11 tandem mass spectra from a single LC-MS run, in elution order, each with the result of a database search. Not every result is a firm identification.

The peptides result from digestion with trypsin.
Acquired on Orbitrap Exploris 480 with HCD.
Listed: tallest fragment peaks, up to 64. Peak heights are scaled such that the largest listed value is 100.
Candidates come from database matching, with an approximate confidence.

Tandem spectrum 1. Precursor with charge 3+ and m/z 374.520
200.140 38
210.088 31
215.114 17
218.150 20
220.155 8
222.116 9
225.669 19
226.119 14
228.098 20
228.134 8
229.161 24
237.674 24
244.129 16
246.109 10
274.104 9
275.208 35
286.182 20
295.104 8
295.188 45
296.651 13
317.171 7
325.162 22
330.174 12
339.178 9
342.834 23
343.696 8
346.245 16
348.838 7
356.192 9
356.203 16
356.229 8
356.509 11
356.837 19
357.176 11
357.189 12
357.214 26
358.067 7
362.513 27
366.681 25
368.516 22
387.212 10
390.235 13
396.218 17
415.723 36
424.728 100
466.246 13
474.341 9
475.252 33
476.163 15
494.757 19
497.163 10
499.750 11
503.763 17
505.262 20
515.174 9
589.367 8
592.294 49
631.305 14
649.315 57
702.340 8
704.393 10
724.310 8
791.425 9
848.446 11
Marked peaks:
218.150 → y2
346.245 → y3
474.341 → y4
237.674 → y4++
589.367 → y5
295.188 → y5++
704.393 → y6
791.425 → y7
396.218 → y7++
848.446 → y8
424.728 → y8++
475.252 → y9++
317.171 → y9+++
503.763 → y10++
274.104 → b3
200.140 → y2-H2O
229.161 → y4-NH3++
286.182 → y5-H2O++
343.696 → y6-H2O++
387.212 → y7-H2O++
415.723 → y8-H2O++
466.246 → y9-H2O++
494.757 → y10-H2O++
515.174 → b6-H2O
246.109 → a3
368.516 → prec-H2O+++
244.129 → internal-DK
Proposed sequence: DGTGSDDKKAK, probability 0.99
Mods: none; Monoisotopic mass: 1120.5360 Da; Species: Homo sapiens

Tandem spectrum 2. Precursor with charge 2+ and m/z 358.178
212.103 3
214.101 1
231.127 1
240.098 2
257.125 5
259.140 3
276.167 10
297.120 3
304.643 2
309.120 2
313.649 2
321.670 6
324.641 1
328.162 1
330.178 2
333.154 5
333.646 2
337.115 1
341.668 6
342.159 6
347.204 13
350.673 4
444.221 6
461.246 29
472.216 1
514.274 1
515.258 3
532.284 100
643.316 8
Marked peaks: no ion series assigned
Proposed sequence: no reliable match

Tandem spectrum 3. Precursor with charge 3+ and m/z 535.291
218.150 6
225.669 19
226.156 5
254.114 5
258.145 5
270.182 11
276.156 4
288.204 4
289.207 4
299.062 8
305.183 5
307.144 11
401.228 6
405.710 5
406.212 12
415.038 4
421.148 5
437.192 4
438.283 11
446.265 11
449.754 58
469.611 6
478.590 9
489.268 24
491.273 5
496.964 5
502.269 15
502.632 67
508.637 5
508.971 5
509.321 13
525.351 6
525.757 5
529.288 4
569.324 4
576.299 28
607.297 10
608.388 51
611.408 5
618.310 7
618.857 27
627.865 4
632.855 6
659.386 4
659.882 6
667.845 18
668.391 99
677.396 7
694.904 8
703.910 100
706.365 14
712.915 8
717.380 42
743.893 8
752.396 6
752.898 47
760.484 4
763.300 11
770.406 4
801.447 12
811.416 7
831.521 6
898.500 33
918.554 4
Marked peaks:
218.150 → y2
305.183 → y3
489.268 → y5
576.299 → y6
801.447 → y8
401.228 → y8++
898.500 → y9
449.754 → y9++
618.310 → y11++
667.845 → y12++
717.380 → y13++
478.590 → y13+++
752.898 → y14++
502.269 → y14+++
270.182 → b3
525.351 → b5
706.365 → b6
491.273 → y10-H3PO4++
569.324 → y11-H3PO4++
618.857 → y12-H3PO4++
668.391 → y13-H3PO4++
703.910 → y14-H3PO4++
743.893 → y14-H2O++
608.388 → b6-H3PO4
502.632 → prec-H3PO4+++
529.288 → prec-H2O+++
226.156 → internal-PK
437.192 → internal-VRT[Phospho]
Proposed sequence: VAVVRT[Phospho]PPKSPSSAK, probability 0.99
Mods: phosphorylation on T6; Monoisotopic mass: 1602.8495 Da; Species: Homo sapiens

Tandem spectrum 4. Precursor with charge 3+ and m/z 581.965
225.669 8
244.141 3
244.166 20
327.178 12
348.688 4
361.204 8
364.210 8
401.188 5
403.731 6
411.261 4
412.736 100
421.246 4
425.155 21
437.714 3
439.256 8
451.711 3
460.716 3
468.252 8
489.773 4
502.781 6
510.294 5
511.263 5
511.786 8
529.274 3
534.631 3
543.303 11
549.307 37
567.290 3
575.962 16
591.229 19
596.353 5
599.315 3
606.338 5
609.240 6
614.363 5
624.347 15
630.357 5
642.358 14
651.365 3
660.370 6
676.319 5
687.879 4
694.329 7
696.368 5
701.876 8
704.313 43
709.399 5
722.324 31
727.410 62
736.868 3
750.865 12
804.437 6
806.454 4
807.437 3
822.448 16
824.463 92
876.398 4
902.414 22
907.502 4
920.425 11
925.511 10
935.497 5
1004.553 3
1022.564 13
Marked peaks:
244.166 → y2
630.357 → y5
727.410 → y6
364.210 → y6++
824.463 → y7
412.736 → y7++
925.511 → y8
1022.564 → y9
511.786 → y9++
660.370 → y12++
244.141 → b2
425.155 → b3
609.240 → b5
722.324 → b6
920.425 → b8
460.716 → b8++
750.865 → b13++
709.399 → y6-H2O
806.454 → y7-H2O
807.437 → y7-NH3
403.731 → y7-H2O++
907.502 → y8-H2O
1004.553 → y9-H2O
502.781 → y9-H2O++
651.365 → y12-H2O++
327.178 → b3-H3PO4
511.263 → b5-H3PO4
591.229 → b5-H2O
624.347 → b6-H3PO4
704.313 → b6-H2O
361.204 → b7-H3PO4++
401.188 → b7-H2O++
822.448 → b8-H3PO4
902.414 → b8-H2O
451.711 → b8-H2O++
701.876 → b13-H3PO4++
694.329 → a6
549.307 → prec-H3PO4+++
575.962 → prec-H2O+++
Proposed sequence: SRT[Phospho]PSLPTPPTREPK, probability 0.90; else S[Phospho]RTPSLPTPPTREPK, probability 0.05
Same sequence; the site is what is uncertain.
Mods: phosphorylation on T3; Monoisotopic mass: 1742.8716 Da; Species: Homo sapiens

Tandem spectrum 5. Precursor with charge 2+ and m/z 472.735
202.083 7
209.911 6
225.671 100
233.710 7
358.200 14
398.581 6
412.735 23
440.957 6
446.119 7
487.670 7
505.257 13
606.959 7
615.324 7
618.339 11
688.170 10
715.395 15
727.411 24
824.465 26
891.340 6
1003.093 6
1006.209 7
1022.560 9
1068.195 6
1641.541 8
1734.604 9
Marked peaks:
505.257 → y4
618.339 → y5
715.395 → y6
358.200 → y6++
202.083 → a2
Proposed sequence: NDPLAMQR, probability 0.85; else other, probability 0.15
Mods: none; Monoisotopic mass: 943.4546 Da

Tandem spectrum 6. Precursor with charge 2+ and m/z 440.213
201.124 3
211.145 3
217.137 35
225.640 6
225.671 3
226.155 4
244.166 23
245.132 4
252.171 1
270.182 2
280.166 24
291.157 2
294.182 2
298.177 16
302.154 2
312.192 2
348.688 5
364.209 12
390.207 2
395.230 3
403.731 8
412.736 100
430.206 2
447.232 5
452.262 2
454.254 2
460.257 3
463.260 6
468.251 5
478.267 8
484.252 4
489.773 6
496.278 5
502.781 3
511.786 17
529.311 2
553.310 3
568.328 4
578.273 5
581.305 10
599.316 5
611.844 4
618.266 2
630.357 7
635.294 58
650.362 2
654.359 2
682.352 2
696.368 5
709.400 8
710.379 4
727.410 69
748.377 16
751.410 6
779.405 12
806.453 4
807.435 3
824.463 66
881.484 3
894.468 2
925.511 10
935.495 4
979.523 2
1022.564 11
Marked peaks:
447.232 → y4
578.273 → y5
635.294 → y6
748.377 → y7
245.132 → b2
302.154 → b3
430.206 → y4-NH3
618.266 → y6-NH3
217.137 → a2
Proposed sequence: MLGMNSAR, probability 0.75; else other, probability 0.25

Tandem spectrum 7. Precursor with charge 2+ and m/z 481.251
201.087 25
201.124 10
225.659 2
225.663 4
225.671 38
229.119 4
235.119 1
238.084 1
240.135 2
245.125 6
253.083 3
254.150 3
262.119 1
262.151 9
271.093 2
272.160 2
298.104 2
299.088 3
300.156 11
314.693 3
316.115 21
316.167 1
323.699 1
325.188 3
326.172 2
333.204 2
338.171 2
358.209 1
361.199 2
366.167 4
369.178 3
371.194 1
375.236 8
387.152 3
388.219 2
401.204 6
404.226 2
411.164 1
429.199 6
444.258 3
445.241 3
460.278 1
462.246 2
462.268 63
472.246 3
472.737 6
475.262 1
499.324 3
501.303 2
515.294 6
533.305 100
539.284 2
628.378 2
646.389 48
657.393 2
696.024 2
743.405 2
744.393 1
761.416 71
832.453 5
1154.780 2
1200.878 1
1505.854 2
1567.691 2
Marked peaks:
262.151 → y2
375.236 → y3
462.268 → y4
646.389 → y6
323.699 → y6++
761.416 → y7
832.453 → y8
201.087 → b2
316.115 → b3
387.152 → b4
245.125 → y2-NH3
358.209 → y3-NH3
444.258 → y4-H2O
445.241 → y4-NH3
628.378 → y6-H2O
314.693 → y6-H2O++
743.405 → y7-H2O
744.393 → y7-NH3
298.104 → b3-H2O
472.246 → prec-H2O++
472.737 → prec-NH3++
201.124 → internal-LS
254.150 → internal-ALS-H2O
272.160 → internal-ALS
300.156 → internal-DAL
371.194 → internal-ADAL
Proposed sequence: EADALSISR, probability 0.75; else other, probability 0.25

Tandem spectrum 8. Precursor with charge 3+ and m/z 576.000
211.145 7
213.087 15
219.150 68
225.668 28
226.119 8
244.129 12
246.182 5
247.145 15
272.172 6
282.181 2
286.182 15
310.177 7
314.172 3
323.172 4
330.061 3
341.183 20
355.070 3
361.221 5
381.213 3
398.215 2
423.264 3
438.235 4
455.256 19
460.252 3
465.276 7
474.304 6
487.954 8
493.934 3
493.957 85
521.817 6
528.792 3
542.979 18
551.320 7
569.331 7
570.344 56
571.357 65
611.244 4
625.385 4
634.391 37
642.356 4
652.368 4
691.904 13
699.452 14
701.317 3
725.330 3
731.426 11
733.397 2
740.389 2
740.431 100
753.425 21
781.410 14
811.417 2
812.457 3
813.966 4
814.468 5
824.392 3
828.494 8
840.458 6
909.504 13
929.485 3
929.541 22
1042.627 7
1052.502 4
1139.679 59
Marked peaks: no ion series assigned
Proposed sequence: no confident match

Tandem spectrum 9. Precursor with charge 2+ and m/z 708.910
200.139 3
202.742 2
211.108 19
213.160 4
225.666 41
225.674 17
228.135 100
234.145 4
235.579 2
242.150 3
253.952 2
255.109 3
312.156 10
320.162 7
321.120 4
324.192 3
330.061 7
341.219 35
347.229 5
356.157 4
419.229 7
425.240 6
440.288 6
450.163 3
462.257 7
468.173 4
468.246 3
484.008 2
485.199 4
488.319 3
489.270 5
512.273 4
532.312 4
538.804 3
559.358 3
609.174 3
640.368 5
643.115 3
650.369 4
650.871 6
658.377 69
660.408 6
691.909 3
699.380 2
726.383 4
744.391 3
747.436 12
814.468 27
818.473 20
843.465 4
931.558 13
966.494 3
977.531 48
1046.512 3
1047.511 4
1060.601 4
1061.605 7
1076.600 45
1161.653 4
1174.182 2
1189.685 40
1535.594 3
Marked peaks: no ion series assigned
Proposed sequence: no peptide assigned

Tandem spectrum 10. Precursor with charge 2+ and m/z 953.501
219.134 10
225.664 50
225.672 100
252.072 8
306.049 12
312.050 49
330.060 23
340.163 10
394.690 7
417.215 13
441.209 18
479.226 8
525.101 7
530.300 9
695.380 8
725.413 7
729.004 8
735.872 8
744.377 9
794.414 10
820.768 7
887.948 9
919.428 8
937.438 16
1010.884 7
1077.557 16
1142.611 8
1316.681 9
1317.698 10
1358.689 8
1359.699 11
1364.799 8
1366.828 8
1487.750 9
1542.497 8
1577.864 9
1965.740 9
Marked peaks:
219.134 → y2
1142.611 → y13
1358.689 → y15
1077.557 → b11
1316.681 → b14
1487.750 → b16
744.377 → b16++
887.948 → b19++
417.215 → b4-H2O
530.300 → b5-H2O
735.872 → b16-NH3++
1359.699 → y15 13C
Proposed sequence: VSFTIESGAKGPAAGNVTSL, probability 0.90
Mods: none; Monoisotopic mass: 1904.9844 Da

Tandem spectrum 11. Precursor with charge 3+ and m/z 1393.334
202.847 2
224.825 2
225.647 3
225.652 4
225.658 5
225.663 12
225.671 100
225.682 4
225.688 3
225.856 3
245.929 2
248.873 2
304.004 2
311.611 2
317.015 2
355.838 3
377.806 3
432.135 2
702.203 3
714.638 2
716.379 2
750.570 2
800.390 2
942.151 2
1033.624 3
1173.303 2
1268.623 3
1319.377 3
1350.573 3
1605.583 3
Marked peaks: no ion series assigned
Proposed sequence: no reliable match